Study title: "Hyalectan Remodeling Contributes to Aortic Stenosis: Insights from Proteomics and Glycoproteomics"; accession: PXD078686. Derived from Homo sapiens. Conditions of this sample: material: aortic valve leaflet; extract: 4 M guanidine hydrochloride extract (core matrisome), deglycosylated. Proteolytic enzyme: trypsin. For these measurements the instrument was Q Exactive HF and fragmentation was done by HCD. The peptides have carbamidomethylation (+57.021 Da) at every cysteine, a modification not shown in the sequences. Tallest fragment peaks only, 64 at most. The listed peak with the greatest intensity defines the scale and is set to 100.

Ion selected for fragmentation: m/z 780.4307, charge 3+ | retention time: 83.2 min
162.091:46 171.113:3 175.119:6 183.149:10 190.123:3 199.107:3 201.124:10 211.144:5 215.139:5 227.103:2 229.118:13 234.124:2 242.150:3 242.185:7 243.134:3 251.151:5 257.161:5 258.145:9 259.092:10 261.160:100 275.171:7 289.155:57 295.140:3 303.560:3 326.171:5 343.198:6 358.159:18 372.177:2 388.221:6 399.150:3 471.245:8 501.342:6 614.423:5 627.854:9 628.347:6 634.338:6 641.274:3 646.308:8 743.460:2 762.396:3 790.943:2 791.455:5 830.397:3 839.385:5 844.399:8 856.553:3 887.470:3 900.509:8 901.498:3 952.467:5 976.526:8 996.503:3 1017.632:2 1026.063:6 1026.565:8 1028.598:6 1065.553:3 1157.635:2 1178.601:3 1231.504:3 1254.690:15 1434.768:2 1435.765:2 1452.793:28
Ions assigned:
ion	m/z
y(2)	275.171
y(4)	501.342
y(5)	614.423
y(6)	743.460
y(7)	856.553
y(9)	1028.598
y(10)	1157.635
y(11)	1254.690
y(11)^2	627.854
y(13)	1452.793
y(14)^2	790.943
y(18)^2	1026.063
b(2)	289.155
b(3)	388.221
b(5)	646.308
b(7)	887.470
b(17)^2	976.526
y(2)-H2O	257.161
y(2)-NH3	258.145
y(13)-H2O	1434.768
y(13)-NH3	1435.765
a(2)	261.160
int(PT-CO)	171.113
int(PT)	199.107
int(VE-CO)	201.124
int(EL-CO)	215.139
int(PE)	227.103
int(VE)	229.118
int(LQ)	242.150
int(LK)	242.185
int(EL)	243.134
int(EE)	259.092
int(VEE)	358.159
int(EEL)	372.177
int(PEGD)	399.150
int(VEEL)	471.245
int(PEGDLE)	641.274
y(18)^2 13C	1026.565
Top candidate: [+26.0157]-VYVEELKPTPEGDLEILLQK (85%)
PTMs: an acetaldehyde adduct on the N-terminus; Calculated mass: 2338.2672 Da; Precursor error: +1.3 ppm; Intensity explained: 71%; Bond coverage: 14 of 19; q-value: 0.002; Neutral mass: 2338.270 Da; Residues the ladder does not order: V1-Y2, P8-T9, G12-D13, Q19-K20